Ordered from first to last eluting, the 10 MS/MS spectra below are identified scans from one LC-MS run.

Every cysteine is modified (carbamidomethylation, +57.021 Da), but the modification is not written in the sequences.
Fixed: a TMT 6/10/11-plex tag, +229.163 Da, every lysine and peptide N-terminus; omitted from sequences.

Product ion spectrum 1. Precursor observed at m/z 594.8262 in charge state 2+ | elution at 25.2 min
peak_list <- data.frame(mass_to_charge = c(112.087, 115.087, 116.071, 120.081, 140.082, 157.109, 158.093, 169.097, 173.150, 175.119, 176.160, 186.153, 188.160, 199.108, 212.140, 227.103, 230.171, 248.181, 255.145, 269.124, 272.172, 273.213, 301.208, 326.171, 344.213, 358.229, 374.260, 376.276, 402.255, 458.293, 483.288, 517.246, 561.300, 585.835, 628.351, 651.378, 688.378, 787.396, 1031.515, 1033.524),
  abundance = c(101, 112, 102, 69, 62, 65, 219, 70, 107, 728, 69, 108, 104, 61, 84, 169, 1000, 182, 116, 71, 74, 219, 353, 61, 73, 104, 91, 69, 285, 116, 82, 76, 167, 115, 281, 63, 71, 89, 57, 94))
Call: ATPEVSAER (99%)
Fragment ions: intact tag 230.17 | y1 175.12 | b1 301.21 | b2 402.26 | b4 628.35 | y1-NH3 158.09 | a1 273.21 | y5 561.30 | imm R-NH3 112.09 | a2 374.26 | y7 787.40 | y1-H2O 157.11 | internal PEV 326.17

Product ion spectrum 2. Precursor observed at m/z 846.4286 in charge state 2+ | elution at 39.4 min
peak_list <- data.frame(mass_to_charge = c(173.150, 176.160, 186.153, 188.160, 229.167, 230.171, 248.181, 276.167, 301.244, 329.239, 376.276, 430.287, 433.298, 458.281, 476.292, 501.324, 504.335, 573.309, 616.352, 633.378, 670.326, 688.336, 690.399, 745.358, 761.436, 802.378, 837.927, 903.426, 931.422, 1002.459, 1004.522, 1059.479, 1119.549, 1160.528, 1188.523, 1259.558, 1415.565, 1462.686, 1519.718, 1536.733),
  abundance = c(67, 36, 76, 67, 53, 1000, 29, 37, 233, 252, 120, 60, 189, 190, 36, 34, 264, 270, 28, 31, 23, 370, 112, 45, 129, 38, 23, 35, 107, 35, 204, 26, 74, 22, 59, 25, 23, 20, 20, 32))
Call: VEDDGGEAGEAGK (99%)
Fragment ions: intact tag 230.17 | b4 688.34 | b3 573.31 | y3 504.34 | b1 329.24 | a1 301.24 | y9 1004.52 | b2 458.28 | y2 433.30 | y6 761.44 | y1 376.28 | y5 690.40 | b7 931.42 | y10 1119.55 | a2 430.29 | b10 1188.52 | b5 745.36 | b6 802.38 | a7 903.43 | b8 1002.46 | y4 633.38 | y4-NH3 616.35 | b9 1059.48 | b11 1259.56 | b4-H2O 670.33 | a10 1160.53

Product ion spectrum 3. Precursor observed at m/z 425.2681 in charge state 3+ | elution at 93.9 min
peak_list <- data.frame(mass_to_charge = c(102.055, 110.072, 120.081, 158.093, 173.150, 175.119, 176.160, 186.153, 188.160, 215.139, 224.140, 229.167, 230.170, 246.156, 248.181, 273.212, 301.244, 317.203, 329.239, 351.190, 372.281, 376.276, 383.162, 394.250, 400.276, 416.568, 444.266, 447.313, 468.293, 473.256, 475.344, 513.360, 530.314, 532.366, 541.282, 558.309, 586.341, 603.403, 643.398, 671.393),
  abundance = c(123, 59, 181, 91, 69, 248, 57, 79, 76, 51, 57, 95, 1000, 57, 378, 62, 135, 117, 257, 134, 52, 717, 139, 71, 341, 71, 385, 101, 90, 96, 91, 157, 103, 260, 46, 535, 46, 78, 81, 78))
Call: VDNIAGVK (99%)
Fragment ions: intact tag 230.17 | y1 376.28 | b3 558.31 | b2 444.27 | y3 532.37 | b1 329.24 | a1 301.24 | a3 530.31 | y2 475.34 | a4 643.40 | b4 671.39 | y4 603.40 | b3-NH3 541.28

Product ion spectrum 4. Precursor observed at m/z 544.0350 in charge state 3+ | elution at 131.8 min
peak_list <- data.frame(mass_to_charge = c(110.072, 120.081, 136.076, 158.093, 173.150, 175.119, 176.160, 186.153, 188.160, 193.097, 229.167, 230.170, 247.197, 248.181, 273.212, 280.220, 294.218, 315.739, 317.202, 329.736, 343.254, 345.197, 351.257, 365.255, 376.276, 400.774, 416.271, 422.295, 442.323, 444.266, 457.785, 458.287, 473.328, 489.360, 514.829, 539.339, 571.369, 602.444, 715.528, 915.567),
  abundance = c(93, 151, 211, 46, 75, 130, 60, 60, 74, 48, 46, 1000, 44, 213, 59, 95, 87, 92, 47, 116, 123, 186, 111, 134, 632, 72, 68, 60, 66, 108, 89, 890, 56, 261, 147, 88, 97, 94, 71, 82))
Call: KAAADLLLK (99%)
Fragment ions: intact tag 230.17 | b5^2+ 458.29 | y1 376.28 | y2 489.36 | b6^2+ 514.83 | b3^2+ 365.26 | b2^2+ 329.74 | b7^2+ 571.37 | y3 602.44 | b1^2+ 294.22 | b5 915.57 | b4^2+ 400.77 | y4 715.53

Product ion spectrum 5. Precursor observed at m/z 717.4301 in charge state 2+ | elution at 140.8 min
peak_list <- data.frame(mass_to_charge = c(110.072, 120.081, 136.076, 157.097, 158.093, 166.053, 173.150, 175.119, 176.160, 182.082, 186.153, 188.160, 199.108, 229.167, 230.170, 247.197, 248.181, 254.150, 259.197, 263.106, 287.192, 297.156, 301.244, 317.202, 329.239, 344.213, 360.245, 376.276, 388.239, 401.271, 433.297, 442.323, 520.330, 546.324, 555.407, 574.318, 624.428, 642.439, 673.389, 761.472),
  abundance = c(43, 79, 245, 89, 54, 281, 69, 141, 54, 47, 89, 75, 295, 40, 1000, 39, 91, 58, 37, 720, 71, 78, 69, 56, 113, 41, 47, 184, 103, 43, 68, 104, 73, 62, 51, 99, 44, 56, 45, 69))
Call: GTWVGALSGK (99%)
Fragment ions: intact tag 230.17 | y1 376.28 | b2 388.24 | b3 574.32 | y3 520.33 | b1 287.19 | y6 761.47 | y2 433.30 | a3 546.32 | a2 360.25 | b4 673.39 | y5-NH3^2+ 344.21 | a1 259.20

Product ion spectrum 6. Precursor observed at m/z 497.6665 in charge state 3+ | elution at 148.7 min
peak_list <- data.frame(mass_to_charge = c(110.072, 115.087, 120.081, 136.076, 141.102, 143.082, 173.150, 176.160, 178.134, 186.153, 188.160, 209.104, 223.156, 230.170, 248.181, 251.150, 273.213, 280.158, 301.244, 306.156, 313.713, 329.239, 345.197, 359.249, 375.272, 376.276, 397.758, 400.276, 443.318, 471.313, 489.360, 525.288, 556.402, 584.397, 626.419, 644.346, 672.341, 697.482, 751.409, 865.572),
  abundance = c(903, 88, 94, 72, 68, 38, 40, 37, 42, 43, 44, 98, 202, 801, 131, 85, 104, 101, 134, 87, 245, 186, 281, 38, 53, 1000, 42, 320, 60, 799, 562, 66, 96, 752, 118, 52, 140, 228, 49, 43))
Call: VAALLPAHIK (99%)
Fragment ions: y1 376.28 | imm H 110.07 | intact tag 230.17 | b3 471.31 | b4 584.40 | y2 489.36 | b2 400.28 | y3^2+ 313.71 | b5 697.48 | internal HI-CO 223.16 | b1 329.24 | a1 301.24 | y3 626.42 | internal AH 209.10 | a4 556.40 | internal AA-CO 115.09 | internal PAH 306.16 | internal HI 251.15 | a3 443.32 | b7 865.57 | y5^2+ 397.76 | y1-NH3 359.25 | internal AA 143.08

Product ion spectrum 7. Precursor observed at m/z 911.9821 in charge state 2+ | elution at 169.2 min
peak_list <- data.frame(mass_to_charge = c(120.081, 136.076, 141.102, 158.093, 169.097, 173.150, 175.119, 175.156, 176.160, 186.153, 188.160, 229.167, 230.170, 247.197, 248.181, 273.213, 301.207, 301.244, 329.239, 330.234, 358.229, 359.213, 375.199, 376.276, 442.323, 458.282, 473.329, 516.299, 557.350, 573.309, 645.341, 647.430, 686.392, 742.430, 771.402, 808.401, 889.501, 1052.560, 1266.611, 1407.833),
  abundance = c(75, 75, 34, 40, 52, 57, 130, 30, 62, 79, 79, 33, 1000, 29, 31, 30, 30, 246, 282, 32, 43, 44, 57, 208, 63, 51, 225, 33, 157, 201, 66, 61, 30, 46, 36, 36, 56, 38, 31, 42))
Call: VIDANFYPAVEAER (99%)
Fragment ions: intact tag 230.17 | b1 329.24 | a1 301.24 | b3 557.35 | y1 175.12 | imm F 120.08 | imm Y 136.08 | b2 442.32 | y3 375.20 | b6 889.50 | b5 742.43 | y1-NH3 158.09 | b7 1052.56 | y7 771.40 | y11 1266.61

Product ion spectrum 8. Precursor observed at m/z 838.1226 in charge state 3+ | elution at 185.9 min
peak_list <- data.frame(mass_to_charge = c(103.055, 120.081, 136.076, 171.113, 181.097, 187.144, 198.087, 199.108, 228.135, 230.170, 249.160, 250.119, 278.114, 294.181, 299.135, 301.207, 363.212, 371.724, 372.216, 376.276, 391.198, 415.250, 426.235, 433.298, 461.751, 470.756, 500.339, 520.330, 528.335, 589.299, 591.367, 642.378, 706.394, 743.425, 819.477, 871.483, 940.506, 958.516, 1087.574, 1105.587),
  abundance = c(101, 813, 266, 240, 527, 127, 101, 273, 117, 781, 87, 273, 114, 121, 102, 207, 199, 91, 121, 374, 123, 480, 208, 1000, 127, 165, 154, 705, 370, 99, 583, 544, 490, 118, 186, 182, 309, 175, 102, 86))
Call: ANLNTQSFPTINYIDASGK (99%)
Fragment ions: y2 433.30 | imm F 120.08 | intact tag 230.17 | y3 520.33 | y4 591.37 | b4 642.38 | internal PT-H2O 181.10 | y5 706.39 | b2 415.25 | y1 376.28 | b3 528.34 | b7-H2O 940.51 | internal PT 199.11 | internal NY-CO 250.12 | imm Y 136.08 | internal PT-CO 171.11 | internal PTIN 426.24 | b1 301.21 | y6 819.48 | b6 871.48 | b7 958.52 | a3 500.34 | internal INY 391.20 | b5 743.43 | internal NL 228.14 | internal NY 278.11 | b8-H2O 1087.57 | internal PTINY 589.30 | b8 1105.59

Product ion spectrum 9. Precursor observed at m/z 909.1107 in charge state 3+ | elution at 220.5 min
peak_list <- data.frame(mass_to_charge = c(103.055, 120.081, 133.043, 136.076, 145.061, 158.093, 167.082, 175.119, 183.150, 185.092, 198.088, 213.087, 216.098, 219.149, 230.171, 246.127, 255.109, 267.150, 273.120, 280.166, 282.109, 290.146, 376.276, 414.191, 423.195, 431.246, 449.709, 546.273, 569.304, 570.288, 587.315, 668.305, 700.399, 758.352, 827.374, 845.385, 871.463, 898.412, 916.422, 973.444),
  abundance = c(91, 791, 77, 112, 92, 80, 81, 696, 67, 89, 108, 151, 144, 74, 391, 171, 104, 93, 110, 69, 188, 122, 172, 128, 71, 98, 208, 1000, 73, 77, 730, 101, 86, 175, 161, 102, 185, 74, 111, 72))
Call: SNDPDSAGSQFFVCLGNLPSLDR (99%)
Fragment ions: b3 546.27 | imm F 120.08 | y5 587.32 | y1 175.12 | intact tag 230.17 | y8 871.46 | b5 758.35 | b6-H2O 827.37 | internal DP 213.09 | internal SQ 216.10 | y2 290.15 | b7 916.42 | y2-NH3 273.12 | internal SQ-H2O 198.09 | b6 845.39 | b2 431.25 | internal GS 145.06 | internal PS 185.09 | y6 700.40 | internal PS-H2O 167.08 | y1-NH3 158.09 | y5-NH3 570.29 | imm C(cam) 133.04 | b7-H2O 898.41 | y5-H2O 569.30 | b8 973.44

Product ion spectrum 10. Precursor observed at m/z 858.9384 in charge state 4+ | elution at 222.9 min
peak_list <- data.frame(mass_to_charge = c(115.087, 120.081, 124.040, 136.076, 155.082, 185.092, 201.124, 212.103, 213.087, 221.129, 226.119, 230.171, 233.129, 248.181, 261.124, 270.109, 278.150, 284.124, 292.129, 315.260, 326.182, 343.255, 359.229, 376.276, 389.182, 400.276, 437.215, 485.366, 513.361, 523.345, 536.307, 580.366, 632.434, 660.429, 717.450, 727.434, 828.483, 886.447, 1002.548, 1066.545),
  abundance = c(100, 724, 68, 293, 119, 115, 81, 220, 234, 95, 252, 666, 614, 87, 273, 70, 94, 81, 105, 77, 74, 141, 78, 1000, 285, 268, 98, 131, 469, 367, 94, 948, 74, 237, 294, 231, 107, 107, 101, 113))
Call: IGIFGM(ox)SDISSPYQPGGPQSGPDATFGFK (90%)
Fragment ions: y1 376.28 | y3 580.37 | imm F 120.08 | intact tag 230.17 | internal PY-CO 233.13 | b3 513.36 | y2 523.35 | b5 717.45 | imm Y 136.08 | internal PYQ 389.18 | internal PY 261.12 | b2 400.28 | internal QP 226.12 | b4 660.43 | internal PD 213.09 | y4 727.43 | internal PGG 212.10 | b1 343.26 | a3 485.37 | internal PG 155.08 | internal SP 185.09 | b8 1066.55 | y5 828.48 | internal YQ 292.13 | b8-CH4SO 1002.55 | internal PGGPQ 437.22 | internal IS 201.12 | internal PDA 284.12 | a1 315.26 | a4 632.43 | internal GPD 270.11

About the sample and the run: Sampled organism(s): Emiliania huxleyi. Protease used: trypsin. The instrument in this experiment was Q Exactive HF; ions were fragmented by HCD.